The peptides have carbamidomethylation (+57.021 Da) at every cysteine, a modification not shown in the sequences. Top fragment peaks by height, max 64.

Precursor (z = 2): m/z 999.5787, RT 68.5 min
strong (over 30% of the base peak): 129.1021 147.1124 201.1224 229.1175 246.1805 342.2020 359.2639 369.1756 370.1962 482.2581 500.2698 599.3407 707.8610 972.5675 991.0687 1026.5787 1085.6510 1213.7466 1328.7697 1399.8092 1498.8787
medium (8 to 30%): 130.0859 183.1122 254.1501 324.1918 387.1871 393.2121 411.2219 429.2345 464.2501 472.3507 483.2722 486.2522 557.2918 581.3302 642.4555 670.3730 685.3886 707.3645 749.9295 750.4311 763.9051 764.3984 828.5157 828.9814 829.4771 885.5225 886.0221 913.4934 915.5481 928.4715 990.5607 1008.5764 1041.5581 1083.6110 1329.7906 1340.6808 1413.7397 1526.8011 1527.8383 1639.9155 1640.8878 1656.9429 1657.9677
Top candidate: EVISAVADKLGSGEGLIIVK
Confidence in the match: 0.99
Modified residues: none | Theoretical neutral mass: 1997.1409 Da | Explained intensity: 79% | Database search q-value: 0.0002 | Precursor neutral mass: 1997.143 Da
Interpreted peaks: 129.1021 (y(1)-H2O), 130.0859 (y(1)-NH3), 147.1124 (y(1)), 201.1224 (a(2)), 229.1175 (b(2)), 246.1805 (y(2)), 324.1918 (b(3)-H2O), 342.2020 (b(3)), 359.2639 (y(3)), 411.2219 (b(4)-H2O), 429.2345 (b(4)), 472.3507 (y(4)), 482.2581 (b(5)-H2O), 500.2698 (b(5)), 581.3302 (b(6)-H2O), 599.3407 (b(6)), 642.4555 (y(6)), 670.3730 (b(7)), 707.3645 (b(15)^2), 707.8610 (b(15)^2 iso1), 763.9051 (b(16)^2), 764.3984 (b(16)^2 iso1), 828.5157 (y(8)), 828.9814 (y(17)^2), 829.4771 (y(17)^2 iso1), 885.5225 (y(18)^2), 886.0221 (y(18)^2 iso1), 913.4934 (b(9)), 915.5481 (y(9)), 972.5675 (y(10)), 990.5607 (prec-H2O^2), 991.0687 (prec-NH3^2), 1008.5764 (b(10)-H2O), 1026.5787 (b(10)), 1083.6110 (b(11)), 1085.6510 (y(11)), 1213.7466 (y(12)), 1328.7697 (y(13)), 1329.7906 (y(13) iso1), 1399.8092 (y(14)), 1498.8787 (y(15)), 1526.8011 (b(16)), 1656.9429 (y(17)), 1657.9677 (y(17) iso1)

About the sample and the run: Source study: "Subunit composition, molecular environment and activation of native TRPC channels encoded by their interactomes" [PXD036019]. The study's record names Mus musculus and Rattus norvegicus. Sample details: material: brain plasma membrane-enriched fraction; genotype: TRPC1 knockout; treatment: affinity purification with anti-TRPC1 antibodies (1A+1B); extract: solubilised in ComplexioLyte CL-91. enzyme=trypsin.